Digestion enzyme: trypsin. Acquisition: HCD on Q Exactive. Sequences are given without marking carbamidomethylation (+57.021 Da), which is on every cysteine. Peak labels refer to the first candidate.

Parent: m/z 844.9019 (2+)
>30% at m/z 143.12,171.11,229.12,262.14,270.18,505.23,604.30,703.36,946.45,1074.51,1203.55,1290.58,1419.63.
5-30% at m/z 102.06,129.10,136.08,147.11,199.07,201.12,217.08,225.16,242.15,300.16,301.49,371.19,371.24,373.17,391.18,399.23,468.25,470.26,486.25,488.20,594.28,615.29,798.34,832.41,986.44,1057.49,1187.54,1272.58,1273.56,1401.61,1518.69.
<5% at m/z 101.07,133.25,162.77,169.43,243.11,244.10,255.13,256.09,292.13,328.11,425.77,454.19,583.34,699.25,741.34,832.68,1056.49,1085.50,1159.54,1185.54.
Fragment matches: 101.07 = immonium Q, 102.06 = immonium E, 129.10 = y1-18, 143.12 = a2, 147.11 = y1, 171.11 = b2, 199.07 = internal ES-18, 201.12 = internal VE-28, 217.08 = internal ES, 229.12 = internal VE, 243.11 = internal QN, 244.10 = internal NE, 262.14 = y2, 270.18 = b3, 373.17 = y3-18, 391.18 = y3, 399.23 = b4, 468.25 = b5-18, 486.25 = b5, 488.20 = y4-17, 505.23 = y4, 604.30 = y5, 703.36 = y6, 832.41 = y7, 946.45 = y8, 986.44 = b9, 1056.49 = y9-18, 1057.49 = y9-17, 1074.51 = y9, 1085.50 = b10, 1185.54 = y10-18, 1203.55 = y10, 1272.58 = y11-18, 1273.56 = y11-17, 1290.58 = y11, 1401.61 = y12-18, 1419.63 = y12, 1518.69 = y13
Peptide matches:
1. GLVESEQNEVVNEDK [0.99]
Formula: C69H113N19O30
Intensity explained: 83%
Bond coverage: 13 of 14
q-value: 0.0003
Measured neutral mass: 1687.789 Da